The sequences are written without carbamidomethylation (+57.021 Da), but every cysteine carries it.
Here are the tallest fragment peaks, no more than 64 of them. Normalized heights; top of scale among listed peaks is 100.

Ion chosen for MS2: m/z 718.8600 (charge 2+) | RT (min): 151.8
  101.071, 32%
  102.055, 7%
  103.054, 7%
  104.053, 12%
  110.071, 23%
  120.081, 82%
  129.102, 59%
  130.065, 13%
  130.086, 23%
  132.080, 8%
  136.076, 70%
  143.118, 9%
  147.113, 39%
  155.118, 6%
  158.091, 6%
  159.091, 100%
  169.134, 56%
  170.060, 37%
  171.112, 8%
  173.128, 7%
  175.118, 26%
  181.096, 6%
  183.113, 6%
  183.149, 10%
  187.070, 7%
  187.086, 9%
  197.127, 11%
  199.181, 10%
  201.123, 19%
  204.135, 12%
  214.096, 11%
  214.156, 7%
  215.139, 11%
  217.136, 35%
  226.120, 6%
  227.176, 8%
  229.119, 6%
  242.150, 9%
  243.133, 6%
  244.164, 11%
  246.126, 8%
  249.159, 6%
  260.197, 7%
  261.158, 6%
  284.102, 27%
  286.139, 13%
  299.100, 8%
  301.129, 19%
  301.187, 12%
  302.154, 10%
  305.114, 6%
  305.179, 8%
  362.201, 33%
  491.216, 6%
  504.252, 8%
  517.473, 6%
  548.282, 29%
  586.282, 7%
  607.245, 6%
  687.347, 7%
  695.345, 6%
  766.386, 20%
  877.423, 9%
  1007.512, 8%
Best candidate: WNQLQAFWGTGK picked at isotope +1 (fairly confident, 90%)
Molecular formula: C68H94N18O17
Backbone bonds with an ion: 9 of 11
Species: Homo sapiens
Observed mass: 1435.705 Da (M+1 peak)
Labelled peaks:
159.091  Imm-W
120.081  Imm-F
129.102  y1-H2O
147.113  y1
362.201  y4
101.071  Imm-Q
548.282  y5
284.102  b2-NH3
130.086  y1-NH3
766.386  y7
301.129  b2
204.135  y2
877.423  y8-NH3
305.179  y3
1007.512  y9
695.345  y6

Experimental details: Source species: Homo sapiens. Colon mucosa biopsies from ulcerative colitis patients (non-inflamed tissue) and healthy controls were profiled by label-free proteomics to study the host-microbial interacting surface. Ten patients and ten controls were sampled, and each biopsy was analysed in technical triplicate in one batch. Sample conditions: material: colon mucosa biopsy (sigmoid); clinical group: ulcerative colitis (non-inflamed tissue); method: nanoLC C18, Q Exactive Plus, positive DDA, label-free. Cleaved with trypsin. Fragmentation was done with HCD.